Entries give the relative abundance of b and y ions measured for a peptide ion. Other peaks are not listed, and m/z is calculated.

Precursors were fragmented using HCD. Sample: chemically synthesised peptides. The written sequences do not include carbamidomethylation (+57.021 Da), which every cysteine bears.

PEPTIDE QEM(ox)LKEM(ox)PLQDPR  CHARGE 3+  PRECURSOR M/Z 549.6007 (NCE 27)
175.119  220 y1; 258.108  221 b2; 272.172  10000 y2
363.201  275 y6^2; 387.199  111 y3; 436.718  40 y7^2
461.704  112 b7^2; 510.230  56 b8^2; 515.257  1239 y4
565.287  231 y9^2; 566.772  156 b9^2; 621.829  197 y10^2
628.341  168 y5; 630.802  74 b10^2; 646.323  20 b5
688.315  550 b11^2; 695.347  356 y11^2; 725.394  848 y6
759.868  101 y12^2; 775.365  50 b6; 872.429  33 y7
922.401  148 b7; 1001.472  33 y8; 1132.538  23 b9

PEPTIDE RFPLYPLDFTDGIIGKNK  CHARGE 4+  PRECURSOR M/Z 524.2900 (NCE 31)
147.113  512 y1; 187.124  314 y5^3; 201.118  447 b3^2
261.156  1011 y2; 280.182  672 y5^2; 304.177  1089 b2
365.235  346 y7^2; 387.719  309 b6^2; 389.251  209 y3
401.230  134 b3; 446.272  2496 y4; 473.261  3125 y13^3
473.272  3125 y9^2; 514.314  10000 b4; 546.806  886 y10^2
559.356  2367 y5; 604.320  2646 y11^2; 660.862  1688 y12^2
677.377  7041 b5; 709.388  4631 y13^2; 729.462  1312 y7
790.920  217 y14^2; 844.489  975 y8; 945.536  1046 y9
1092.605  391 y10; 1207.632  853 y11

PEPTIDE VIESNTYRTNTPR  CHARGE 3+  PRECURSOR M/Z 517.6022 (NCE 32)
175.119  113 y1; 213.160  569 b2; 272.172  133 y2
342.202  38 b3; 372.709  45 y6^2; 373.219  46 y3
454.241  116 y7^2; 482.248  18 b8^2; 487.262  68 y4
504.765  140 y8^2; 561.786  212 y9^2; 588.310  145 y5
605.302  2131 y10^2; 640.318  27 b11^2; 669.823  10000 y11^2
726.365  2426 y12^2; 1178.580  25 b10

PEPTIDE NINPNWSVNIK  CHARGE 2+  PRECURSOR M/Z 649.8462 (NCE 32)
147.113  1205 y1; 228.134  8262 b2; 260.197  678 y2
342.177  2173 b3; 374.240  2529 y3; 439.230  170 b4
473.308  1478 y4; 479.261  3105 y8^2; 536.283  448 y9^2
560.340  3464 y5; 746.420  3013 y6; 860.462  1830 y7
925.453  573 b8; 957.515  10000 y8; 1039.496  64 b9
1071.558  5034 y9

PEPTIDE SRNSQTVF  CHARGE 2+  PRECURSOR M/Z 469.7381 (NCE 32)
166.086  8081 y1; 223.111  153 b4^2; 244.140  353 b2
265.155  1622 y2; 287.141  406 b5^2; 337.664  1068 b6^2
358.183  542 b3; 445.215  1097 b4; 573.274  4067 b5
674.322  10000 b6; 773.390  3386 b7

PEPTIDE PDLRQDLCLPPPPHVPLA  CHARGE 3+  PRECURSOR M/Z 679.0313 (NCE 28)
203.139  247 y2; 213.087  496 b2; 300.192  4407 y3
326.171  217 b3; 363.182  1682 b6^2; 365.716  128 y7^2
399.260  835 y4; 414.242  624 y8^2; 419.725  1011 b7^2
462.769  5229 y9^2; 482.272  336 b4; 499.740  5581 b8^2
536.319  197 y5; 556.282  1257 b9^2; 604.808  848 b10^2
610.331  201 b5; 633.372  342 y6; 653.335  431 b11^2
701.861  235 b12^2; 713.382  195 y13^2; 725.358  936 b6
730.425  3005 y7; 818.917  927 b14^2; 827.477  4160 y8
838.442  1827 b7; 855.461  395 y15^2; 868.451  543 b15^2
924.530  10000 y9; 998.472  2267 b8; 1037.614  295 y10
1111.556  4373 b9; 1208.609  132 b10

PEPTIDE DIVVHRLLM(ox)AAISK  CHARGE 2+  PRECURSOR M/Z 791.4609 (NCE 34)
147.113  10000 y1; 229.118  8589 b2; 234.145  9463 y2
328.187  4280 b3; 347.229  1564 y3; 417.253  789 b7^2
418.266  1075 y4; 427.255  590 b4; 473.795  746 b8^2
489.303  803 y5; 547.313  2444 b9^2; 582.832  1122 b10^2
618.350  1019 b11^2; 720.415  822 b6